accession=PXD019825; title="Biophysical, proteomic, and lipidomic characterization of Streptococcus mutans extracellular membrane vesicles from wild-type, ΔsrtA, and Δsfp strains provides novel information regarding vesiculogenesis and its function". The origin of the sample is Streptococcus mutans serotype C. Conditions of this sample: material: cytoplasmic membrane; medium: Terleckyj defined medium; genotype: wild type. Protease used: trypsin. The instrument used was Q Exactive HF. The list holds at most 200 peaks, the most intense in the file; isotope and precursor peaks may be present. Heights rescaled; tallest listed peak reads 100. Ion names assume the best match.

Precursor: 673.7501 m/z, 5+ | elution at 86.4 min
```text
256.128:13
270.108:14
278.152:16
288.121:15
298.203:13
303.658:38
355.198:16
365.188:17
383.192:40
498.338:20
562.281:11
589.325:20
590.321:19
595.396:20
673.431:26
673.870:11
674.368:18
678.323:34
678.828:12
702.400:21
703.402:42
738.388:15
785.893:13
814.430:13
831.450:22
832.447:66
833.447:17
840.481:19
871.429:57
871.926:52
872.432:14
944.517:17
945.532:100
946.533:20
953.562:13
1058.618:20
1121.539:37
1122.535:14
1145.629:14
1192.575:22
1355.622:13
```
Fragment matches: 278.152 [y2+], 562.281 [y4+], 1121.539 [y9+], 1192.575 [y10+], 1355.622 [y11+], 678.323 [y11++], 871.429 [y15++], 840.481 [b7+], 953.562 [b8+], 589.325 [b11-H2O++], 678.828 [y11++ isotope], 871.926 [y15++ isotope], 872.432 [y15++ 2nd isotope], 1122.535 [y9+ isotope]
Call: LDIQKLELGQGNNSIATTLYASSQKEHFMK
Confidence: 0.90
Next best: none
Modifications: none; Precursor mass error: +0.2 ppm; Matched intensity: 34%; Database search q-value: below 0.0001; Neutral mass: 3363.714 Da